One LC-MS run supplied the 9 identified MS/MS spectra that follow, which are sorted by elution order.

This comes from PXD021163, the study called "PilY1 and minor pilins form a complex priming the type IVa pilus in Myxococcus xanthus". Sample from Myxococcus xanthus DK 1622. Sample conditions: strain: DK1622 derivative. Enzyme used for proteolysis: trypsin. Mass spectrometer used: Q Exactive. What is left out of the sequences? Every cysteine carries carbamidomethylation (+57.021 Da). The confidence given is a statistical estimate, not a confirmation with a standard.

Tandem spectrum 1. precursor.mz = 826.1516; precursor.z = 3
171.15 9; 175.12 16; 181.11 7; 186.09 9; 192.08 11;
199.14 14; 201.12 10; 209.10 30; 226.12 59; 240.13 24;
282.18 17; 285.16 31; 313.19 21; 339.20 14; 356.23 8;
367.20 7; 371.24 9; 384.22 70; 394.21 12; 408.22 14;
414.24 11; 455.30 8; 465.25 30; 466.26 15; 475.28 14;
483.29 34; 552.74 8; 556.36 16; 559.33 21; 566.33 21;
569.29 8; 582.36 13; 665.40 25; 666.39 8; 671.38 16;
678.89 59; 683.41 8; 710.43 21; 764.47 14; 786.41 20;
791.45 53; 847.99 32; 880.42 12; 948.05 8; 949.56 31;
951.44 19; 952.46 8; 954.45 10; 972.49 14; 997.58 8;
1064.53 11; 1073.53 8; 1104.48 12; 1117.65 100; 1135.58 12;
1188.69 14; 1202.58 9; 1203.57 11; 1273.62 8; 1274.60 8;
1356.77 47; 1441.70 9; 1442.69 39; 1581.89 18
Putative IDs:
1. VVNAVVTVLPQPAAPAPAAPAKPAAR, 99%
Formula: C113H190N32O30 | Precursor mass error: +0.2 ppm | Order not fixed by the main ion series: P10-Q11, P12-A13, P15-A16, P17-A19, P20-K22, P23-A25
Explained peaks:
171.15 9 = a2; 175.12 16 = y1; 181.11 7 = ?; 186.09 9 = int NA; 192.08 11 = ?;
199.14 14 = b2; 201.12 10 = int VT; 209.10 30 = ?; 226.12 59 = int PQ; 240.13 24 = int PAA;
282.18 17 = ?; 285.16 31 = int VNA; 313.19 21 = b3; 339.20 14 = int LPQ; 356.23 8 = a4;
367.20 7 = b4-NH3; 371.24 9 = ?; 384.22 70 = b4; 394.21 12 = int PQPA; 408.22 14 = int PAAPA;
414.24 11 = y4; 455.30 8 = a5; 465.25 30 = int PQPAA; 466.26 15 = b5-NH3; 475.28 14 = y10++;
483.29 34 = b5; 552.74 8 = ?; 556.36 16 = ?; 559.33 21 = y12++; 566.33 21 = ?;
569.29 8 = ?; 582.36 13 = b6; 665.40 25 = b7-H2O; 666.39 8 = ?; 671.38 16 = ?;
678.89 59 = y15++; 683.41 8 = b7; 710.43 21 = y7; 764.47 14 = b8-H2O; 786.41 20 = ?;
791.45 53 = y17++; 847.99 32 = y18++; 880.42 12 = ?; 948.05 8 = y20++; 949.56 31 = y10;
951.44 19 = ?; 952.46 8 = ?; 954.45 10 = ?; 972.49 14 = ?; 997.58 8 = y21++;
1064.53 11 = ?; 1073.53 8 = ?; 1104.48 12 = ?; 1117.65 100 = y12; 1135.58 12 = ?;
1188.69 14 = y13; 1202.58 9 = ?; 1203.57 11 = ?; 1273.62 8 = ?; 1274.60 8 = ?;
1356.77 47 = y15; 1441.70 9 = ?; 1442.69 39 = ?; 1581.89 18 = y17

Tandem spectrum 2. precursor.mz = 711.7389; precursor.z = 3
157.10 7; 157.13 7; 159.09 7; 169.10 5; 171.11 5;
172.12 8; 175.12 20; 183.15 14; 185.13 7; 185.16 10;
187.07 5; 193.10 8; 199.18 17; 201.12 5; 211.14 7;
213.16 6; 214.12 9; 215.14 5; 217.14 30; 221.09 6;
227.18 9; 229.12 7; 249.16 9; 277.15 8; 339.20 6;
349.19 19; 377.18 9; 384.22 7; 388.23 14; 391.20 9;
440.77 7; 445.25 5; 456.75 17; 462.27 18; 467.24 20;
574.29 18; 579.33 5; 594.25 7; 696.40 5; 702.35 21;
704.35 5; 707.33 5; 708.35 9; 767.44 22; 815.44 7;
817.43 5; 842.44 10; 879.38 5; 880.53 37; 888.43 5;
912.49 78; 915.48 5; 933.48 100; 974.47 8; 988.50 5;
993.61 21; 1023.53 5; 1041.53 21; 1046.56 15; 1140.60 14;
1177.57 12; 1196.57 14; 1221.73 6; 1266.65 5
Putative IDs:
1. KAVGPATAAILVEPIQGEGGVR, 99%
Formula: C94H161N27O29 | Precursor mass error: -0.2 ppm | Order not fixed by the main ion series: K1-A8, G17-E18, G19-V21
Explained peaks:
157.10 7 = ?; 157.13 7 = ?; 159.09 7 = ?; 169.10 5 = ?; 171.11 5 = ?;
172.12 8 = ?; 175.12 20 = y1; 183.15 14 = ?; 185.13 7 = ?; 185.16 10 = ?;
187.07 5 = ?; 193.10 8 = ?; 199.18 17 = ?; 201.12 5 = ?; 211.14 7 = ?;
213.16 6 = ?; 214.12 9 = int GGV; 215.14 5 = ?; 217.14 30 = ?; 221.09 6 = ?;
227.18 9 = ?; 229.12 7 = ?; 249.16 9 = ?; 277.15 8 = ?; 339.20 6 = b4-NH3;
349.19 19 = ?; 377.18 9 = ?; 384.22 7 = b9++; 388.23 14 = y4; 391.20 9 = ?;
440.77 7 = b10++; 445.25 5 = ?; 456.75 17 = y9++; 462.27 18 = ?; 467.24 20 = ?;
574.29 18 = y6; 579.33 5 = ?; 594.25 7 = ?; 696.40 5 = b8; 702.35 21 = y7;
704.35 5 = ?; 707.33 5 = ?; 708.35 9 = ?; 767.44 22 = b9; 815.44 7 = y8;
817.43 5 = ?; 842.44 10 = ?; 879.38 5 = ?; 880.53 37 = b10; 888.43 5 = ?;
912.49 78 = y9; 915.48 5 = ?; 933.48 100 = ?; 974.47 8 = ?; 988.50 5 = ?;
993.61 21 = b11; 1023.53 5 = y10-H2O; 1041.53 21 = y10; 1046.56 15 = ?; 1140.60 14 = y11;
1177.57 12 = ?; 1196.57 14 = ?; 1221.73 6 = ?; 1266.65 5 = ?

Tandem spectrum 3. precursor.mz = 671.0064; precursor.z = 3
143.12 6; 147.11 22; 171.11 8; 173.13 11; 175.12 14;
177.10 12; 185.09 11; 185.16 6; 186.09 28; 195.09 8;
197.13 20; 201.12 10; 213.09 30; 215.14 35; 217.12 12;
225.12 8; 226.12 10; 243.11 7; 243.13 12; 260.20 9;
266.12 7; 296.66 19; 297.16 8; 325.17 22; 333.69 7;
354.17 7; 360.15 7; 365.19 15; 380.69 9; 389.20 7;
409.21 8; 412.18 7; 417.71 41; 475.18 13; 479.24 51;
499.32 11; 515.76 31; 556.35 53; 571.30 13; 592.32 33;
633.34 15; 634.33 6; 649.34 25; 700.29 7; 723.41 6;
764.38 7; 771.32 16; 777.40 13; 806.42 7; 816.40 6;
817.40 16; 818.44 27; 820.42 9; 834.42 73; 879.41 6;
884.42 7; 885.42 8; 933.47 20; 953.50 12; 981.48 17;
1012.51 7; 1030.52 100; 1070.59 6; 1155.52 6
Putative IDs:
1. HGAVNLGQGFPDFDGPAAIK, 99%
Formula: C91H135N25O27 | Precursor mass error: +0.7 ppm | Order not fixed by the main ion series: H1-G2, F13-D14, P16-A18
Explained peaks:
143.12 6 = int AV-CO; 147.11 22 = y1; 171.11 8 = int AV; 173.13 11 = ?; 175.12 14 = ?;
177.10 12 = ?; 185.09 11 = int PD-CO; 185.16 6 = ?; 186.09 28 = int GQ; 195.09 8 = b2;
197.13 20 = ?; 201.12 10 = ?; 213.09 30 = int PD; 215.14 35 = ?; 217.12 12 = ?;
225.12 8 = ?; 226.12 10 = int GPA; 243.11 7 = int GQG; 243.13 12 = ?; 260.20 9 = y2;
266.12 7 = b3; 296.66 19 = b6++; 297.16 8 = ?; 325.17 22 = b7++; 333.69 7 = ?;
354.17 7 = ?; 360.15 7 = int FPD; 365.19 15 = b4; 380.69 9 = b8-NH3++; 389.20 7 = b8++;
409.21 8 = ?; 412.18 7 = ?; 417.71 41 = b9++; 475.18 13 = int PDFD; 479.24 51 = b5;
499.32 11 = y5; 515.76 31 = y10++; 556.35 53 = y6; 571.30 13 = ?; 592.32 33 = b6;
633.34 15 = ?; 634.33 6 = ?; 649.34 25 = b7; 700.29 7 = ?; 723.41 6 = ?;
764.38 7 = ?; 771.32 16 = ?; 777.40 13 = b8; 806.42 7 = ?; 816.40 6 = b9-H2O;
817.40 16 = b9-NH3; 818.44 27 = y8; 820.42 9 = ?; 834.42 73 = b9; 879.41 6 = ?;
884.42 7 = ?; 885.42 8 = ?; 933.47 20 = y9; 953.50 12 = a10; 981.48 17 = b10;
1012.51 7 = y10-H2O; 1030.52 100 = y10; 1070.59 6 = ?; 1155.52 6 = ?

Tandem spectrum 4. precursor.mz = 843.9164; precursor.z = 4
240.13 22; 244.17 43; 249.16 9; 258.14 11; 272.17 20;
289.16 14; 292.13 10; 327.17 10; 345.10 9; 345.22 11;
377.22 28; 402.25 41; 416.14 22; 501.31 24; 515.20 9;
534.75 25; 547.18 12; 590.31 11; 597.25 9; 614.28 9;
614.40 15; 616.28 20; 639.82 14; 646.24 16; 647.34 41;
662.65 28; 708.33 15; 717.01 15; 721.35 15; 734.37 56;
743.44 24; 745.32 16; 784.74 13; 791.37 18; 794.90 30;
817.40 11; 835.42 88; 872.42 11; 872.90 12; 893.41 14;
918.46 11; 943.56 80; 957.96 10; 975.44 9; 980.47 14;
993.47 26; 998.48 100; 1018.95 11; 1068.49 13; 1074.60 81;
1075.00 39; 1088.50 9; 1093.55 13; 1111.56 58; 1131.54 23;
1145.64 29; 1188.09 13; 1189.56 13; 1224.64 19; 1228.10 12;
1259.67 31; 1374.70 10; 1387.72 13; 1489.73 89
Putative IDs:
1. LSGFSSEPLPPHGAGDHDLAYILYTSGSTGTPK, 90%
Formula: C151H226N38O50 | Precursor mass error: +1.6 ppm | Order not fixed by the main ion series: L1-G3, F4-L9, P10-L19, S28-G30, P32-K33
Explained peaks:
240.13 22 = b3-H2O; 244.17 43 = y2; 249.16 9 = ?; 258.14 11 = b3; 272.17 20 = ?;
289.16 14 = ?; 292.13 10 = int SGF; 327.17 10 = ?; 345.10 9 = ?; 345.22 11 = y3;
377.22 28 = ?; 402.25 41 = ?; 416.14 22 = ?; 501.31 24 = ?; 515.20 9 = ?;
534.75 25 = ?; 547.18 12 = ?; 590.31 11 = y6; 597.25 9 = ?; 614.28 9 = ?;
614.40 15 = ?; 616.28 20 = ?; 639.82 14 = ?; 646.24 16 = ?; 647.34 41 = y7;
662.65 28 = b20+++; 708.33 15 = ?; 717.01 15 = b21+++; 721.35 15 = y14-NH3++; 734.37 56 = y8;
743.44 24 = ?; 745.32 16 = ?; 784.74 13 = ?; 791.37 18 = ?; 794.90 30 = ?;
817.40 11 = y9-H2O; 835.42 88 = y9; 872.42 11 = ?; 872.90 12 = ?; 893.41 14 = ?;
918.46 11 = b9; 943.56 80 = ?; 957.96 10 = b19++; 975.44 9 = ?; 980.47 14 = y10-H2O;
993.47 26 = b20++; 998.48 100 = y10; 1018.95 11 = ?; 1068.49 13 = ?; 1074.60 81 = ?;
1075.00 39 = b21++; 1088.50 9 = ?; 1093.55 13 = y11-H2O; 1111.56 58 = y11; 1131.54 23 = b22++;
1145.64 29 = ?; 1188.09 13 = b23++; 1189.56 13 = ?; 1224.64 19 = y12; 1228.10 12 = y24++;
1259.67 31 = ?; 1374.70 10 = ?; 1387.72 13 = y13; 1489.73 89 = ?

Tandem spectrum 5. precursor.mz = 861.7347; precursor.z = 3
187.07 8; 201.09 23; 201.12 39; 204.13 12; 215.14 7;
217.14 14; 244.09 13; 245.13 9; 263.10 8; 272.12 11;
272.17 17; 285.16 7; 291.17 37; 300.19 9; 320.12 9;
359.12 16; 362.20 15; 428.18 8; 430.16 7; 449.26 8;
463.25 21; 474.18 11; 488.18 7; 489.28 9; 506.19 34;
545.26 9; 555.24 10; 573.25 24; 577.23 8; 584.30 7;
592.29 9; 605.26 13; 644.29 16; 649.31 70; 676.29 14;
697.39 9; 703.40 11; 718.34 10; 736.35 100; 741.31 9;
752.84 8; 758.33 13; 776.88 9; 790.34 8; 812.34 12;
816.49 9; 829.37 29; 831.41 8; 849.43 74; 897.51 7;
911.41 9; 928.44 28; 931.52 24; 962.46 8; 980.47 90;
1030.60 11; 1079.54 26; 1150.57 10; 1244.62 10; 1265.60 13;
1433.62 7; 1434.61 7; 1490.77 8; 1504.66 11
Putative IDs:
1. AEASDVANAVFDGADAVMLSGETASGK, 99%
Formula: C107H171N29O43S | Precursor mass error: +0.6 ppm | Order not fixed by the main ion series: A1-E2, S4-D5, F11-A14, G26-K27
Explained peaks:
187.07 8 = int AD; 201.09 23 = b2; 201.12 39 = ?; 204.13 12 = y2; 215.14 7 = ?;
217.14 14 = int ML-CO; 244.09 13 = int DGA; 245.13 9 = int ML; 263.10 8 = int FD; 272.12 11 = b3;
272.17 17 = ?; 285.16 7 = int VAN; 291.17 37 = y3; 300.19 9 = ?; 320.12 9 = int FDG;
359.12 16 = int DGAD; 362.20 15 = y4; 428.18 8 = ?; 430.16 7 = ?; 449.26 8 = ?;
463.25 21 = y5; 474.18 11 = b5; 488.18 7 = ?; 489.28 9 = ?; 506.19 34 = ?;
545.26 9 = a6; 555.24 10 = b6-H2O; 573.25 24 = b6; 577.23 8 = ?; 584.30 7 = ?;
592.29 9 = y6; 605.26 13 = ?; 644.29 16 = b7; 649.31 70 = y7; 676.29 14 = ?;
697.39 9 = ?; 703.40 11 = ?; 718.34 10 = y8-H2O; 736.35 100 = y8; 741.31 9 = b8-NH3;
752.84 8 = ?; 758.33 13 = b8; 776.88 9 = ?; 790.34 8 = ?; 812.34 12 = b9-NH3;
816.49 9 = ?; 829.37 29 = b9; 831.41 8 = y9-H2O; 849.43 74 = y9; 897.51 7 = ?;
911.41 9 = b10-NH3; 928.44 28 = b10; 931.52 24 = ?; 962.46 8 = y10-H2O; 980.47 90 = y10;
1030.60 11 = ?; 1079.54 26 = y11; 1150.57 10 = y12; 1244.62 10 = ?; 1265.60 13 = y13;
1433.62 7 = b15; 1434.61 7 = b15 isotope; 1490.77 8 = ?; 1504.66 11 = b16
Likely interfering peptide: TVVPLGTSGAIVTSGNTVDLTLSNLR (3+, m/z 862.48): b2 201.12, b3 300.19, y4 489.28, y7 816.49, y8 931.52

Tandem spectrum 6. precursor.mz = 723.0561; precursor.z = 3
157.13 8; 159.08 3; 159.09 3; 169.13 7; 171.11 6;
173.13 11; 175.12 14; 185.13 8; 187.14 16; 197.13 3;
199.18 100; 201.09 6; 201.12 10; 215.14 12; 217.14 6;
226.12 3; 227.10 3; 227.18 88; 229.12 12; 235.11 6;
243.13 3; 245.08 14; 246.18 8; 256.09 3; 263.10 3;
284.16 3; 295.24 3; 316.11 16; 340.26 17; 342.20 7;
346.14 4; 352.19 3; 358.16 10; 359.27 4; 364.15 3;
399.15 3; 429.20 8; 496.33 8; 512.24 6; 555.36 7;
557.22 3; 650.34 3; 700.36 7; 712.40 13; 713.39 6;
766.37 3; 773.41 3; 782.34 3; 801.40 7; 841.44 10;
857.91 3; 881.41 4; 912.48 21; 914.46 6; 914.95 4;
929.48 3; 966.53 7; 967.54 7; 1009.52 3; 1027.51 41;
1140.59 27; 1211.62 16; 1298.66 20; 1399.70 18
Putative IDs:
1. LLILDEATSALDAESEHLVK, 99%
Formula: C95H159N23O34 | Precursor mass error: +2.1 ppm | Order not fixed by the main ion series: D5-A7, S15-E16, V19-K20
Explained peaks:
157.13 8 = int AL-CO; 159.08 3 = int SA; 159.09 3 = ?; 169.13 7 = ?; 171.11 6 = ?;
173.13 11 = ?; 175.12 14 = ?; 185.13 8 = int AL; 187.14 16 = ?; 197.13 3 = ?;
199.18 100 = a2; 201.09 6 = int EA; 201.12 10 = int LD-CO; 215.14 12 = ?; 217.14 6 = ?;
226.12 3 = ?; 227.10 3 = ?; 227.18 88 = b2; 229.12 12 = int LD; 235.11 6 = ?;
243.13 3 = ?; 245.08 14 = int DE; 246.18 8 = y2; 256.09 3 = ?; 263.10 3 = ?;
284.16 3 = ?; 295.24 3 = ?; 316.11 16 = int DEA; 340.26 17 = b3; 342.20 7 = int ILD;
346.14 4 = ?; 352.19 3 = ?; 358.16 10 = int LDE; 359.27 4 = y3; 364.15 3 = ?;
399.15 3 = ?; 429.20 8 = int LDEA; 496.33 8 = y4; 512.24 6 = ?; 555.36 7 = ?;
557.22 3 = ?; 650.34 3 = ?; 700.36 7 = y13++; 712.40 13 = y6; 713.39 6 = ?;
766.37 3 = ?; 773.41 3 = ?; 782.34 3 = ?; 801.40 7 = ?; 841.44 10 = y7;
857.91 3 = y16++; 881.41 4 = ?; 912.48 21 = y8; 914.46 6 = y17++; 914.95 4 = ?;
929.48 3 = ?; 966.53 7 = ?; 967.54 7 = ?; 1009.52 3 = ?; 1027.51 41 = y9;
1140.59 27 = y10; 1211.62 16 = y11; 1298.66 20 = y12; 1399.70 18 = y13

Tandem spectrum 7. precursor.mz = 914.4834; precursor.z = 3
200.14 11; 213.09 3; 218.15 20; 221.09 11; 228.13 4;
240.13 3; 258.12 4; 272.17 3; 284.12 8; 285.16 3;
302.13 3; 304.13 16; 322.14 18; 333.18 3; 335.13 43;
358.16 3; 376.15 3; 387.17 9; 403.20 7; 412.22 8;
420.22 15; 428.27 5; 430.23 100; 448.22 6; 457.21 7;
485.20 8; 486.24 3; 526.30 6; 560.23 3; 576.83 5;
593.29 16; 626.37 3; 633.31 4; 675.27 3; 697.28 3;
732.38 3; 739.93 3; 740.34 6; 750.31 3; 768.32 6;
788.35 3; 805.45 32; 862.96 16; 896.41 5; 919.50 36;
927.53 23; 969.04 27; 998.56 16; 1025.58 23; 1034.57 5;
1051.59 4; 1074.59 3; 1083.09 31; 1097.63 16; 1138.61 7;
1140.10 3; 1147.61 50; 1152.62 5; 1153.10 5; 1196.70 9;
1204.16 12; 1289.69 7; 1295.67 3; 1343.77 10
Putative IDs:
1. YGNIEDLVLDMQVVTPQGIVERPR, 99%
Formula: C120H197N33O38S | Precursor mass error: +2.4 ppm | Order not fixed by the main ion series: Q12-V13, P16-E21, P23-R24
Explained peaks:
200.14 11 = int NI-CO; 213.09 3 = ?; 218.15 20 = ?; 221.09 11 = b2; 228.13 4 = int NI;
240.13 3 = ?; 258.12 4 = ?; 272.17 3 = y2; 284.12 8 = ?; 285.16 3 = int GNI;
302.13 3 = ?; 304.13 16 = ?; 322.14 18 = ?; 333.18 3 = ?; 335.13 43 = b3;
358.16 3 = int IED; 376.15 3 = ?; 387.17 9 = ?; 403.20 7 = ?; 412.22 8 = ?;
420.22 15 = a4; 428.27 5 = y3; 430.23 100 = ?; 448.22 6 = b4; 457.21 7 = ?;
485.20 8 = ?; 486.24 3 = ?; 526.30 6 = y9++; 560.23 3 = ?; 576.83 5 = y10++;
593.29 16 = ?; 626.37 3 = y11++; 633.31 4 = ?; 675.27 3 = b6-NH3; 697.28 3 = ?;
732.38 3 = ?; 739.93 3 = y13++; 740.34 6 = ?; 750.31 3 = ?; 768.32 6 = ?;
788.35 3 = b7-NH3; 805.45 32 = y14++; 862.96 16 = y15++; 896.41 5 = ?; 919.50 36 = y16++;
927.53 23 = ?; 969.04 27 = y17++; 998.56 16 = ?; 1025.58 23 = y18++; 1034.57 5 = y9-NH3;
1051.59 4 = y9; 1074.59 3 = y19-NH3++; 1083.09 31 = y19++; 1097.63 16 = ?; 1138.61 7 = y20-H2O++;
1140.10 3 = ?; 1147.61 50 = y20++; 1152.62 5 = ?; 1153.10 5 = ?; 1196.70 9 = ?;
1204.16 12 = y21++; 1289.69 7 = y23++; 1295.67 3 = ?; 1343.77 10 = ?

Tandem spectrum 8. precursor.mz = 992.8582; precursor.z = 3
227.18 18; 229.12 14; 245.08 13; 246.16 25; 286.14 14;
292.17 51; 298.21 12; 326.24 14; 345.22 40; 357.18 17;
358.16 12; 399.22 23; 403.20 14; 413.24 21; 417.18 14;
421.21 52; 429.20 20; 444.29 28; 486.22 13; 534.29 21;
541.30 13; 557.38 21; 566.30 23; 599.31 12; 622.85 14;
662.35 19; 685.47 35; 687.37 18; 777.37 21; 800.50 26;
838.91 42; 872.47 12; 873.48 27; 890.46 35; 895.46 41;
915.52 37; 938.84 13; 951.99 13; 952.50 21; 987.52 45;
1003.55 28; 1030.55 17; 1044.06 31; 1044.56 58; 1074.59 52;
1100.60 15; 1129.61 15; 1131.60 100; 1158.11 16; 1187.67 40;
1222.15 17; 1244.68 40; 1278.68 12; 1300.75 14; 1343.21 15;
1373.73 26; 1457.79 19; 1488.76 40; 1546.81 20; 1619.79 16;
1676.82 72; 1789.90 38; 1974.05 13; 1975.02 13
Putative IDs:
1. YKELQDIIAILGMDELSEDDKLVVAR, 99%
Formula: C131H218N32O44S | Precursor mass error: +0.1 ppm | Order not fixed by the main ion series: Y1-K2, A25-R26
Explained peaks:
227.18 18 = int II; 229.12 14 = int DI; 245.08 13 = int DE; 246.16 25 = y2; 286.14 14 = ?;
292.17 51 = b2; 298.21 12 = int IIA; 326.24 14 = ?; 345.22 40 = y3; 357.18 17 = int LQD;
358.16 12 = int DEL; 399.22 23 = ?; 403.20 14 = b3-H2O; 413.24 21 = int DIIA; 417.18 14 = int LGMD;
421.21 52 = b3; 429.20 20 = ?; 444.29 28 = y4; 486.22 13 = int ELQD; 534.29 21 = b4;
541.30 13 = ?; 557.38 21 = y5; 566.30 23 = y10++; 599.31 12 = ?; 622.85 14 = y11++;
662.35 19 = b5; 685.47 35 = y6; 687.37 18 = y12++; 777.37 21 = b6; 800.50 26 = y7;
838.91 42 = y15++; 872.47 12 = ?; 873.48 27 = ?; 890.46 35 = b7; 895.46 41 = y16++;
915.52 37 = y8; 938.84 13 = ?; 951.99 13 = y17++; 952.50 21 = y17++ isotope; 987.52 45 = y18++;
1003.55 28 = b8; 1030.55 17 = ?; 1044.06 31 = y19++; 1044.56 58 = y9; 1074.59 52 = b9;
1100.60 15 = y20++; 1129.61 15 = ?; 1131.60 100 = y10; 1158.11 16 = y21++; 1187.67 40 = b10;
1222.15 17 = y22++; 1244.68 40 = y11; 1278.68 12 = y23++; 1300.75 14 = b11; 1343.21 15 = y24++;
1373.73 26 = y12; 1457.79 19 = ?; 1488.76 40 = y13; 1546.81 20 = ?; 1619.79 16 = y14;
1676.82 72 = y15; 1789.90 38 = y16; 1974.05 13 = ?; 1975.02 13 = ?

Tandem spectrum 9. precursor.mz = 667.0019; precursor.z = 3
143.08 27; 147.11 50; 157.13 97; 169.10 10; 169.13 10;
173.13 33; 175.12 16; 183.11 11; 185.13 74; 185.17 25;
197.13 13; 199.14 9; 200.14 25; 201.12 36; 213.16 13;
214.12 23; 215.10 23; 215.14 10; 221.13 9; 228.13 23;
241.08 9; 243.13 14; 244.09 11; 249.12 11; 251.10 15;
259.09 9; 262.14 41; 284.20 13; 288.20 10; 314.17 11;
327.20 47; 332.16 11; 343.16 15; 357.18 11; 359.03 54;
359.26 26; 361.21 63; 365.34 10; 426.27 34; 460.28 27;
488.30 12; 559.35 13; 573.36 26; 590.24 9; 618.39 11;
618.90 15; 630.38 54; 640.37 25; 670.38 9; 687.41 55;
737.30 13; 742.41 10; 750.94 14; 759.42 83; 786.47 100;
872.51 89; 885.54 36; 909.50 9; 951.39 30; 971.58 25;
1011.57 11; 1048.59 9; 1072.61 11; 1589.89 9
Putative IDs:
1. FTTEEEVDYVVNLVVDK, 99%
Formula: C90H139N19O32 | Precursor mass error: +0.3 ppm | Order not fixed by the main ion series: F1-T2, T3-E6, V7-D8
Explained peaks:
143.08 27 = ?; 147.11 50 = y1; 157.13 97 = ?; 169.10 10 = ?; 169.13 10 = ?;
173.13 33 = ?; 175.12 16 = ?; 183.11 11 = ?; 185.13 74 = ?; 185.17 25 = ?;
197.13 13 = ?; 199.14 9 = ?; 200.14 25 = ?; 201.12 36 = ?; 213.16 13 = ?;
214.12 23 = ?; 215.10 23 = ?; 215.14 10 = ?; 221.13 9 = a2; 228.13 23 = ?;
241.08 9 = ?; 243.13 14 = ?; 244.09 11 = ?; 249.12 11 = b2; 251.10 15 = ?;
259.09 9 = ?; 262.14 41 = y2; 284.20 13 = ?; 288.20 10 = ?; 314.17 11 = int VVD;
327.20 47 = int VNL; 332.16 11 = b3-H2O; 343.16 15 = ?; 357.18 11 = ?; 359.03 54 = ?;
359.26 26 = ?; 361.21 63 = y3; 365.34 10 = ?; 426.27 34 = int VVNL; 460.28 27 = y4;
488.30 12 = ?; 559.35 13 = ?; 573.36 26 = y5; 590.24 9 = b5-H2O; 618.39 11 = ?;
618.90 15 = ?; 630.38 54 = ?; 640.37 25 = ?; 670.38 9 = y6-NH3; 687.41 55 = y6;
737.30 13 = b6; 742.41 10 = ?; 750.94 14 = ?; 759.42 83 = ?; 786.47 100 = y7;
872.51 89 = ?; 885.54 36 = y8; 909.50 9 = ?; 951.39 30 = b8; 971.58 25 = ?;
1011.57 11 = ?; 1048.59 9 = y9; 1072.61 11 = ?; 1589.89 9 = ?